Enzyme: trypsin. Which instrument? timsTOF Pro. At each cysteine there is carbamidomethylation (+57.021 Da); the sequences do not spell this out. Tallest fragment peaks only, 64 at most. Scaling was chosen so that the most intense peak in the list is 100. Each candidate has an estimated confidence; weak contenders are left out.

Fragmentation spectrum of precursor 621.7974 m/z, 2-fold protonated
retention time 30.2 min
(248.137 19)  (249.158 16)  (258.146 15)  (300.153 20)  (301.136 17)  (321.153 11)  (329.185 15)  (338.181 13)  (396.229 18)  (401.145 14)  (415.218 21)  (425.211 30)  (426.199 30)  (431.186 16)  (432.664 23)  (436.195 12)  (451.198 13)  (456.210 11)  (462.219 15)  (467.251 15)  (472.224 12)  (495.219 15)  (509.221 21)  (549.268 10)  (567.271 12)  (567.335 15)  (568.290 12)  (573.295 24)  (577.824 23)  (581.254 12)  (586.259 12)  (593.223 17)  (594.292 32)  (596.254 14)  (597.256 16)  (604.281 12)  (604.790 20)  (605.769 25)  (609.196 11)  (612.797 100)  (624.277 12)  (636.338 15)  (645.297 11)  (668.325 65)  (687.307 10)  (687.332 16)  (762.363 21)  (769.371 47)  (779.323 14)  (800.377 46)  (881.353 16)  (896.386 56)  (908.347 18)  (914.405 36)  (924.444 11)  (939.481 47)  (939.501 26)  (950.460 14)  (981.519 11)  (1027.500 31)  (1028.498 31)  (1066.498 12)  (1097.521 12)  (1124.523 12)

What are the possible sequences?
SSEGLTTSGFEK - high; else QSLNNNFSYR - very low
Another sequence also explains some of the peaks.

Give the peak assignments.
567.271 → y5+
668.325 → y6+
769.371 → y7+
939.481 → y9+
258.146 → y2-H2O+
549.268 → y5-H2O+
456.210 → b5-H2O+
612.797 → precursor-H2O++
300.153 → int. EGL

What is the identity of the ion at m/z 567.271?
m/z: 567.271 | Ion: y5+ | Description: the last 5 residues (SGFEK), charge 1+

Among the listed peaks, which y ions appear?
y5, y6, y7 and y9.